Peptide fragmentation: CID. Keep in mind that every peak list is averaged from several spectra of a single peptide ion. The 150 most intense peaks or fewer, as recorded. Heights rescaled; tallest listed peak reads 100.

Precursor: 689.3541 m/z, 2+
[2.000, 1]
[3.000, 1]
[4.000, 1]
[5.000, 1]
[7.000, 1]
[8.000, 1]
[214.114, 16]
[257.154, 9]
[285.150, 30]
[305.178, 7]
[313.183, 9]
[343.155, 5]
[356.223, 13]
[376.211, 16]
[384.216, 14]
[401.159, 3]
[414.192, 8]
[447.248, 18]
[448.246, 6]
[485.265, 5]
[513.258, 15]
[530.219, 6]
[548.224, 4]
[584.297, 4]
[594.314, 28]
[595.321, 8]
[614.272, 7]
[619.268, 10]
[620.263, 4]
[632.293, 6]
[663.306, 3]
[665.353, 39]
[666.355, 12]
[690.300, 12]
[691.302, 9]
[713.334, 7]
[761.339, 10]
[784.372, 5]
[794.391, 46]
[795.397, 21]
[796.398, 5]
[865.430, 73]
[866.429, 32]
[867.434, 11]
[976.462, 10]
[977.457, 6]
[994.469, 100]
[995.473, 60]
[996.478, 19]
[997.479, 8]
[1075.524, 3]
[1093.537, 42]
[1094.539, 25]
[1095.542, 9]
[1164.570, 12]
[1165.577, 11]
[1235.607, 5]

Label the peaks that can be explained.
214.114 [b3], 257.154 [a4], 285.150 [b4], 305.178 [y3], 313.183 [int. AAAV], 356.223 [a5], 376.211 [y4], 384.216 [b5], 401.159 [int. EAEA], 447.248 [y5], 448.246 [y5 isotope], 485.265 [a6], 513.258 [b6], 584.297 [b7], 594.314 [y6], 595.321 [y6 isotope], 665.353 [y7], 666.355 [y7 isotope], 713.334 [b8], 784.372 [b9], 794.391 [y8], 795.397 [y8 isotope], 796.398 [y8 2nd isotope], 865.430 [y9], 866.429 [y9 isotope], 867.434 [y9 2nd isotope], 976.462 [y10-H2O], 977.457 [y10-H2O isotope], 994.469 [y10], 995.473 [y10 isotope], 996.478 [y10 2nd isotope], 997.479 [y10 3rd isotope], 1075.524 [y11-H2O], 1093.537 [y11], 1094.539 [y11 isotope], 1095.542 [y11 2nd isotope], 1164.570 [y12], 1165.577 [y12 isotope], 1235.607 [y13]

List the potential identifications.
AAAAVEAEAFAAASK
Confidence in the match: 99%

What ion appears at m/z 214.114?
The peak at m/z 214.114 belongs to b3, i.e. the first 3 residues (AAA), charge 1+.

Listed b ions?
b3, b4, b5, b6, b7, b8 and b9.

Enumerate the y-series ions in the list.
y3, y4, y5, y6, y7, y8, y9, y10, y11, y12 and y13.